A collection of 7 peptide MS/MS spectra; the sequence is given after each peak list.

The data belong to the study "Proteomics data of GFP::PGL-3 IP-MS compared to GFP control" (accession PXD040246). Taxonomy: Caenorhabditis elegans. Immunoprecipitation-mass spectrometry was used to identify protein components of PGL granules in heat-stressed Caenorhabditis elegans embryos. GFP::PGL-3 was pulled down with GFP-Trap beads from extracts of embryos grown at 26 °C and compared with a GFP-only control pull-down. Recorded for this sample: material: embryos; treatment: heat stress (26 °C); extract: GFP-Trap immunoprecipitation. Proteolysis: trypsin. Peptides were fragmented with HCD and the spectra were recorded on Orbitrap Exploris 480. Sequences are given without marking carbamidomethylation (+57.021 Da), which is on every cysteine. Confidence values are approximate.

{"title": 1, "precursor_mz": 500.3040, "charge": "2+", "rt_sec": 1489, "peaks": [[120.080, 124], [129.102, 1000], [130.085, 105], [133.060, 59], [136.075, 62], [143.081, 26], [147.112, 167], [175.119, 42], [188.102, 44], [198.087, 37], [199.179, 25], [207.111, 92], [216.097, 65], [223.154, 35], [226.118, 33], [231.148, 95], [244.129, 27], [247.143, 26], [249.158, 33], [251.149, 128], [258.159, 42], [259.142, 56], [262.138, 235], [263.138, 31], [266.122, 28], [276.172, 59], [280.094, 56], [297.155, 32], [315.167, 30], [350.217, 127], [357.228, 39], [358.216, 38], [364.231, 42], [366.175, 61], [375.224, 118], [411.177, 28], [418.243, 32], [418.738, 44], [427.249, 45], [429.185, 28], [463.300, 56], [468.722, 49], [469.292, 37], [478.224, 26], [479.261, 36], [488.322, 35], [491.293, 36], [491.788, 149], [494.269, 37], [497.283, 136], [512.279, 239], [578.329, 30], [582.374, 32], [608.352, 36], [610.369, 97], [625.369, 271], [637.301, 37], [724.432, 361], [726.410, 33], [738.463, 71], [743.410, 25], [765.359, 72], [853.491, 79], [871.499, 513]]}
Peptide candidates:
#1 KFVIHIDK	0.99
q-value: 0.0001 | Neutral mass: 998.593 Da
Fragment ions:
147.112: y1
262.138: y2
375.224: y3
512.279: y4
625.369: y5
724.432: y6
871.499: y7
276.172: b2
488.322: b4
738.463: b6
853.491: b7
427.249: b7^2
129.102: y1-18
130.085: y1-17
244.129: y2-18
494.269: y4-18
258.159: b2-18
259.142: b2-17
357.228: b3-18
358.216: b3-17
608.352: b5-17
418.243: b7-18^2
418.738: b7-17^2
491.293: precursor-18^2
491.788: precursor-17^2
223.154: internal IH-28
247.143: internal FV
251.149: internal IH
350.217: internal VIH
364.231: internal IHI
366.175: internal HID
463.300: internal VIHI
479.261: internal IHID
497.283: internal FVIH
120.080: Imm-F

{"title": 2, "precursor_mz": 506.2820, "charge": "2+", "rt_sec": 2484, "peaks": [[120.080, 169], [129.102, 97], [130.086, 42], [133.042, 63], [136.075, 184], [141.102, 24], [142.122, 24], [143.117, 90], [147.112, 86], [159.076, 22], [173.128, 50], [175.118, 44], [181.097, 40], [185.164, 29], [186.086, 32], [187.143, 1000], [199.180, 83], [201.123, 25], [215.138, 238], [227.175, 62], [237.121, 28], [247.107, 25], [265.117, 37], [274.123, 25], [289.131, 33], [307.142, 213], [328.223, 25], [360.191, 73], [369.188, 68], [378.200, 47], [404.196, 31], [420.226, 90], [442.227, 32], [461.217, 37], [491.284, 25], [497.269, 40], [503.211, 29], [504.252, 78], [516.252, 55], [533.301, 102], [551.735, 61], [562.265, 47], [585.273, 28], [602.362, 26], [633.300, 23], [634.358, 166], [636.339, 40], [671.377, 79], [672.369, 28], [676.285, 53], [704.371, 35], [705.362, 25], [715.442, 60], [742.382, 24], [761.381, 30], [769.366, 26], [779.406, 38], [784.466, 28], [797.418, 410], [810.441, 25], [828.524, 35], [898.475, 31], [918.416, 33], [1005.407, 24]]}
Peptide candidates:
#1 TLYTLLCK	0.99
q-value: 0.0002 | Neutral mass: 1010.549 Da
Fragment ions:
147.112: y1
307.142: y2
420.226: y3
634.358: y5
797.418: y6
215.138: b2
378.200: b3
129.102: y1-18
130.086: y1-17
289.131: y2-18
779.406: y6-18
360.191: b3-18
187.143: a2
497.269: precursor-18^2
199.180: internal LL-28
227.175: internal LL
237.121: internal YT-28
247.107: internal YT-18
265.117: internal YT
274.123: internal LC
328.223: internal TLL
491.284: internal LYTL
133.042: Imm-C(cam)
136.075: Imm-Y

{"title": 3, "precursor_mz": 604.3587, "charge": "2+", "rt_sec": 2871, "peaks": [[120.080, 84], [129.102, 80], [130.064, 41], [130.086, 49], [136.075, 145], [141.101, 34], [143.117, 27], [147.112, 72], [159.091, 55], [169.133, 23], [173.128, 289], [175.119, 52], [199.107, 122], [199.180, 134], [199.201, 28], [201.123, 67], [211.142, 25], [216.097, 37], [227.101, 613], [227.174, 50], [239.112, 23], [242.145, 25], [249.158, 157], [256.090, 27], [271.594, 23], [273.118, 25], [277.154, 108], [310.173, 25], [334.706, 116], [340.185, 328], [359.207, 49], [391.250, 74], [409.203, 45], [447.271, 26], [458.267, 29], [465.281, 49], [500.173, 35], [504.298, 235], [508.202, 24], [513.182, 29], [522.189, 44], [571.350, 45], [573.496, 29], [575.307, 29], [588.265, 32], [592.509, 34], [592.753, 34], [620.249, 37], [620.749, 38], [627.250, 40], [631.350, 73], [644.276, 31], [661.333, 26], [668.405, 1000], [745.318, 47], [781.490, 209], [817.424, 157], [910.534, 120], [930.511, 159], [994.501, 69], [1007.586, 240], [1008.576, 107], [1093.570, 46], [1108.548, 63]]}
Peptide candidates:
#1 SIPELPIVPSR	0.99
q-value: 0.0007 | Neutral mass: 1206.703 Da
Fragment ions:
175.119: y1
359.207: y3
458.267: y4
571.350: y5
668.405: y6
334.706: y6^2
781.490: y7
391.250: y7^2
910.534: y8
1007.586: y9
504.298: y9^2
201.123: b2
409.203: b4-18
173.128: a2
199.107: internal PE-28
211.142: internal IP
227.101: internal PE
340.185: internal IPE

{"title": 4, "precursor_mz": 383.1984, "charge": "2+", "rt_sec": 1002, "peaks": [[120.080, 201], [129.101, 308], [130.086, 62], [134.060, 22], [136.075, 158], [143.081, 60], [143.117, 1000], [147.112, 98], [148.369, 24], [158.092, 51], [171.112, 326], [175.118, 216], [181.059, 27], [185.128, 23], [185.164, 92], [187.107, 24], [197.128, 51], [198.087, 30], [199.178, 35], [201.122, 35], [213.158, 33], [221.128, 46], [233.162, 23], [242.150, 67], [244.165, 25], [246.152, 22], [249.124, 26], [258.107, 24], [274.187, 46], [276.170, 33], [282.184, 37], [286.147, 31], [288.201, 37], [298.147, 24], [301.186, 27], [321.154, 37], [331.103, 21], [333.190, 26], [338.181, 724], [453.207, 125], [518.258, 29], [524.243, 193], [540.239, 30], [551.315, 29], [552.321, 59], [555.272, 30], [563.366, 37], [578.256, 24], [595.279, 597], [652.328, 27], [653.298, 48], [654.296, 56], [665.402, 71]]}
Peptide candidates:
#1 GLAADYR	0.98
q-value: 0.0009 | Neutral mass: 764.382 Da
Fragment ions:
175.118: y1
338.181: y2
453.207: y3
524.243: y4
595.279: y5
298.147: y5^2
171.112: b2
242.150: b3
158.092: y1-17
321.154: y2-17
578.256: y5-17
143.117: a2
143.081: internal AA
185.128: internal LA
258.107: internal AAD
136.075: Imm-Y

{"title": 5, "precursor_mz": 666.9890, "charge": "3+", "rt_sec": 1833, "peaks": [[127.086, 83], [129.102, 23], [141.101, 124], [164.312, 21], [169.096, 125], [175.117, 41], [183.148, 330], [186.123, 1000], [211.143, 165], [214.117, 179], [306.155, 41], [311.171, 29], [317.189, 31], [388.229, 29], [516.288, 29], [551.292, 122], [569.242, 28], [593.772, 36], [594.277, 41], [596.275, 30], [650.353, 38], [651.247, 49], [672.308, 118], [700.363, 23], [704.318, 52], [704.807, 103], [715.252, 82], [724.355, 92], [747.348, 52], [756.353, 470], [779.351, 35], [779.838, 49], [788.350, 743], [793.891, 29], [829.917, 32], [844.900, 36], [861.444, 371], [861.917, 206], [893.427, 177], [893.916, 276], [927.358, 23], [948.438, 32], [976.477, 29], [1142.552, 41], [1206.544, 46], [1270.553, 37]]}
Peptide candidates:
#1 NVPIPAHM[Oxidation]M[Oxidation]DPNVYAAAR	0.99
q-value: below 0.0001 | Neutral mass: 1997.945 Da
Fragment ions:
175.117: y1
317.189: y3
388.229: y4
551.292: y5
650.353: y6
861.444: y8
976.477: y9
1270.553: y11
704.318: y12^2
788.350: y14^2
844.900: y15^2
893.427: y16^2
214.117: b2
311.171: b3
1206.544: y11-64
672.308: y12-64^2
756.353: y14-64^2
779.351: y14-18^2
779.838: y14-17^2
186.123: a2
141.101: internal PA-28
169.096: internal PA
183.148: internal PI-28
211.143: internal PI
306.155: internal PAH
516.288: internal PIPAH
715.252: internal PAHM[Oxidation]M[Oxidation]D

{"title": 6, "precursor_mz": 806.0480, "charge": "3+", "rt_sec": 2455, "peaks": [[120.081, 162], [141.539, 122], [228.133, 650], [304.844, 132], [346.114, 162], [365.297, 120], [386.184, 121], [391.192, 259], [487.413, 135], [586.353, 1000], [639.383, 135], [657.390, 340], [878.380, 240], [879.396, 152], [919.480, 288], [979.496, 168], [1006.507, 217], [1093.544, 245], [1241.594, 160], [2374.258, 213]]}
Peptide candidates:
#1 VQYAACNAIGQM[Oxidation]SSDFAPTLQK	0.90
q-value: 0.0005 | Neutral mass: 2415.122 Da
Fragment ions:
586.353: y5
657.390: y6
919.480: y8
1006.507: y9
1093.544: y10
228.133: b2
391.192: b3
878.380: b8
639.383: y6-18
346.114: internal ACN
120.081: Imm-F

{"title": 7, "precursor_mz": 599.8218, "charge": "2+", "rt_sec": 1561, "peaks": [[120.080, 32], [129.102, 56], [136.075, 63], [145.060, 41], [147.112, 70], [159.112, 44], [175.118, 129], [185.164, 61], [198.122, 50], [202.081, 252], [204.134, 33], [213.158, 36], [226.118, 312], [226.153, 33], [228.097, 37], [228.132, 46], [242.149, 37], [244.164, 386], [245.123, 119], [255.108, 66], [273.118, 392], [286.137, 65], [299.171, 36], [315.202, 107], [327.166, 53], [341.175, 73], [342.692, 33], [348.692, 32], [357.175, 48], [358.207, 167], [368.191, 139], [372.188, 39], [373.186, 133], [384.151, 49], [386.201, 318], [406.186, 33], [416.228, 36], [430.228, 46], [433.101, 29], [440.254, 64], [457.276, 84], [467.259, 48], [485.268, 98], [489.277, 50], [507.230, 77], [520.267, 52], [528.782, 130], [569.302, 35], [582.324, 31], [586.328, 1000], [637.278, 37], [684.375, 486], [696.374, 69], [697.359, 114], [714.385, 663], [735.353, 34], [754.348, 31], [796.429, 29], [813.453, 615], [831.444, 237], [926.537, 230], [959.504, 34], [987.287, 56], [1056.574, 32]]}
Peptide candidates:
#1 AAPQFPAAAAQR	0.90
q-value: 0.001 | Neutral mass: 1197.629 Da
Fragment ions:
175.118: y1
684.375: y7
342.692: y7^2
831.444: y8
416.228: y8^2
959.504: y9
528.782: y10^2
368.191: b4
520.267: y10-17^2
120.080: Imm-F